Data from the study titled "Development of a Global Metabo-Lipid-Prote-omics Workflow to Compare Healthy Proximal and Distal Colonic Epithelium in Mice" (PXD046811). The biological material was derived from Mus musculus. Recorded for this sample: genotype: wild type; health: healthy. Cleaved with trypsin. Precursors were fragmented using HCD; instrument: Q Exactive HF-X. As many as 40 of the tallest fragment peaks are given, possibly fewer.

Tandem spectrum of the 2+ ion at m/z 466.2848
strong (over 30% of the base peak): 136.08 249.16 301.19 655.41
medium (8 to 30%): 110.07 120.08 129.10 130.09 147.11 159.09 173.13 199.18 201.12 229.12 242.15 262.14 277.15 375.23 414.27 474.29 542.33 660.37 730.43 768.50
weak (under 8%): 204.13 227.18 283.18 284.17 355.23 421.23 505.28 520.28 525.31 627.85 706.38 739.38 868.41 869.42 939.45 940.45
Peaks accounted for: 147.11 is y1+ | 204.13 is y2+ | 301.19 is y3+ | 414.27 is y4+ | 542.33 is y5+ | 655.41 is y6+ | 768.50 is y7+ | 277.15 is b2+ | 129.10 is y1-H2O+ | 130.09 is y1-NH3+ | 283.18 is y3-H2O+ | 525.31 is y5-NH3+ | 249.16 is a2+ | 199.18 is int. LL-CO | 227.18 is int. LL | 242.15 is int. LQ | 355.23 is int. LLQ | 136.08 is imm(Y)
Suggested sequence: YLLQLPGK (0.99)
Modified residues: none | Mass error: +1.3 ppm | Share of listed intensity explained: 71% | Bonds covered: 7 of 7 | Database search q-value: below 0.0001 | Organism: Mus musculus | Observed mass: 930.555 Da | Stretches of unproven order: none